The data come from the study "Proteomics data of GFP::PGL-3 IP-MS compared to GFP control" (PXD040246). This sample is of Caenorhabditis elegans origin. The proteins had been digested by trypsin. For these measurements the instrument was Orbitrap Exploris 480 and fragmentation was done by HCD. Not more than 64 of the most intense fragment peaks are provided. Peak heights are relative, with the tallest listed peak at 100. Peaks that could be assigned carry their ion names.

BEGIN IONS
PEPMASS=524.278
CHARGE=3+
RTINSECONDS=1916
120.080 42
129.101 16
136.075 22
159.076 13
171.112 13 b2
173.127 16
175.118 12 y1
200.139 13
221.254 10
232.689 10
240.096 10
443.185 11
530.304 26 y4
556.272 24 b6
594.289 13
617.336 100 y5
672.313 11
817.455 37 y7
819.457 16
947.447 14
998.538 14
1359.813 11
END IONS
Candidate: LGEQGAPTSISNQLR
Chance of being right: 90%
Runners-up: none in contention
Calculated mass: 1569.8111 Da; Explained intensity: 47%; Bond coverage: 6 of 14; Protein match: Eukaryotic translation initiation factor 6 (eif-6, O62106); Protein positions: 224-238; Neutral mass: 1569.812 Da; Residues whose order the peaks leave open: L1-G2, E3-A6, P7-T8, S9-I10, N12-L14